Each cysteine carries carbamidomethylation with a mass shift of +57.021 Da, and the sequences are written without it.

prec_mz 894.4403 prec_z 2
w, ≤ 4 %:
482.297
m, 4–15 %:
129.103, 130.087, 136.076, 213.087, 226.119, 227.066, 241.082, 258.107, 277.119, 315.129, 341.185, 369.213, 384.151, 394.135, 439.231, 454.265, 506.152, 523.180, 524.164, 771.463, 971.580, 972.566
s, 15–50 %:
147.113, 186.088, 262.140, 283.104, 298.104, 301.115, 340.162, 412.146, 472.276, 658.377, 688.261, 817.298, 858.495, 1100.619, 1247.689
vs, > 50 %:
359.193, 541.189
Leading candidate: [-17.0265]-QDGQEFELSISVLPDK [0.99]
Elemental formula: C79H122N18O29
Monoisotopic mass: 1786.8625 Da
Precursor error: +2.0 ppm
Bond coverage: 12 of 15
Species: Homo sapiens
Precursor neutral mass: 1786.866 Da
Order not shown by the fragments: Q1-D2, G3-Q4, S11-V12
Identified fragments: 129.10 is y1-18 | 130.09 is y1-17 | 147.11 is y1 | 186.09 is internal-GQ | 213.09 is internal-PD | 227.07 is b2 | 258.11 is internal-QE | 262.14 is y2 | 277.12 is internal-EF | 301.12 is internal-DGQ | 315.13 is internal-GQE | 341.19 is y3-18 | 359.19 is y3 | 384.15 is a4 | 394.14 is b4-18 | 412.15 is b4 | 454.27 is y4-18 | 472.28 is y4 | 523.18 is b5-18 | 524.16 is b5-17 | 541.19 is b5 | 658.38 is y6 | 688.26 is b6 | 771.46 is y7 | 817.30 is b7 | 858.50 is y8 | 971.58 is y9 | 1100.62 is y10 | 1247.69 is y11

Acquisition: The origin of the sample is Homo sapiens. Fragmentation was carried out by HCD.